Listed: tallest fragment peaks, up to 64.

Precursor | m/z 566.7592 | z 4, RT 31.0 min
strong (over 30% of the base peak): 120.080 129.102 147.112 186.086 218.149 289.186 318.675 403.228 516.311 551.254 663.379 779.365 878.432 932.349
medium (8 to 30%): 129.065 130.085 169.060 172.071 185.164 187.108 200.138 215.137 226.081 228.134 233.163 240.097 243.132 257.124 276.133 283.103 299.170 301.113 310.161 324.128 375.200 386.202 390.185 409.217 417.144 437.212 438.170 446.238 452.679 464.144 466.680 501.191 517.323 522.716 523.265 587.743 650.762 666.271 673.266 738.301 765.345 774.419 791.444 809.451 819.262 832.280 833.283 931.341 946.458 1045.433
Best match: LGEHNIDVLEGNEQFINAAK + an iron(III) ion in place of three protons (+52.911 Da) (site open), 90%
Taxon: Sus scrofa | Measured neutral mass: 2263.008 Da
Interpreted peaks: 147.112 (y1 +K), 218.149 (y2 +A), 289.186 (y3 +A), 403.228 (y4 +N), 516.311 (y5 +I), 663.379 (y6 +F), 791.444 (y7 +Q), 437.212 (b4), 551.254 (b5 +N), 276.133 (b5++), 832.280 (b7 +ID(+52.91)), 931.341 (b8 +V), 522.716 (b9++ +L), 129.102 (y1-H2O), 130.085 (y1-NH3), 200.138 (y2-H2O), 386.202 (y4-NH3), 409.217 (a4), 172.071 (internal-GN), 186.086 (internal-NA), 215.137 (internal-LE-CO), 228.134 (internal-NI), 243.132 (internal-LE), 257.124 (internal-NAA), 283.103 (internal-EGN-H2O), 299.170 (internal-INA), 301.113 (internal-EGN), 324.128 (internal-GEH), 375.200 (internal-FIN), 438.170 (internal-GEHN), 446.238 (internal-FINA), 120.080 (imm. F)

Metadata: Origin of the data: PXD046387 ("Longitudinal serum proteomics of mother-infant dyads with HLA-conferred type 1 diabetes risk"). Sampled organism(s): Homo sapiens. Serum diluted in 8 M urea, reduced (DTT), alkylated (IAA), trypsin digested, SepPak desalted; 500 ng on EASY-nLC 1200 with 40 cm C18 column, Q Exactive HF, data-dependent top-15 HCD. Experimental condition: material: cord blood serum; clinical group: HLA-conferred type 1 diabetes risk; time: birth. The protease used was trypsin. Tandem mass spectra were obtained on Q Exactive HF by means of HCD fragmentation.